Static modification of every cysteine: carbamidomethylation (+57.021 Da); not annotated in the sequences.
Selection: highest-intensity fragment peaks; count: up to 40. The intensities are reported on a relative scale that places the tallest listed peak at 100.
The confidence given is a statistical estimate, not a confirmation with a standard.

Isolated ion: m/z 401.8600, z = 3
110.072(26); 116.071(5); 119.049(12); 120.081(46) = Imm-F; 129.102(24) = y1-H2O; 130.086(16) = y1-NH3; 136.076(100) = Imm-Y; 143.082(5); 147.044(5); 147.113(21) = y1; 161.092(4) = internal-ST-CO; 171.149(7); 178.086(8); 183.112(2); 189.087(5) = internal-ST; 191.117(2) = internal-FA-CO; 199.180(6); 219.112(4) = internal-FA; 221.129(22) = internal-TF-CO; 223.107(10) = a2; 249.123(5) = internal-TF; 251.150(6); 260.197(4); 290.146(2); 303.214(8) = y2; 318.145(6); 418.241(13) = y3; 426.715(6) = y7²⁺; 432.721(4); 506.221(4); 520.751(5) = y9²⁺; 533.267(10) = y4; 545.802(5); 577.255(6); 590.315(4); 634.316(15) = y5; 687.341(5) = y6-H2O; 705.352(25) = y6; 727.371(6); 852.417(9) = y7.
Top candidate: YSTFATDDRK
Chance of being right: 99%
Mods: none; Calculated monoisotopic mass: 1202.5568 Da; Bond coverage: 8 of 9; Source protein: Enoyl-CoA hydratase, mitochondrial (ECHS1, P30084); Protein positions: 264-273; Taxon: Homo sapiens; Measured neutral mass: 1202.558 Da; Residues the ladder does not order: S2-T3

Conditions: Species: Homo sapiens. These are HCD spectra.